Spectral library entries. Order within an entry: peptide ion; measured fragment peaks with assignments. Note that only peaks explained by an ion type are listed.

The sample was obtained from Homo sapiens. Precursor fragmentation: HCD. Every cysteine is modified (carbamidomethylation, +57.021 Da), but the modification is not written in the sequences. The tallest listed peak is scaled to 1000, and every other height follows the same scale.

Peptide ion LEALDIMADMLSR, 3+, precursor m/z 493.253
104.053 <1000> <immonium M> | 175.118 <253> <y1> | 185.128 <53> <int. AL> | 215.139 <192> <a2>
229.117 <51> <int. LD> | 243.132 <300> <b2> | 262.150 <247> <y2> | 296.160 <65> <b3-H2O>
300.154 <212> <int. ALD> | 314.171 <208> <b3> | 318.111 <71> <int. MAD> | 342.203 <59> <int. LDI>
375.233 <434> <y3> | 427.254 <54> <b4> | 429.195 <230> <int. EALD> | 506.274 <560> <y4>
514.286 <64> <a5> | 524.273 <51> <b5-H2O> | 542.282 <436> <b5> | 621.300 <715> <y5>
655.365 <165> <b6> | 674.328 <61> <y6-H2O> | 692.338 <794> <y6> | 823.370 <92> <y7>
Probability correct: 99%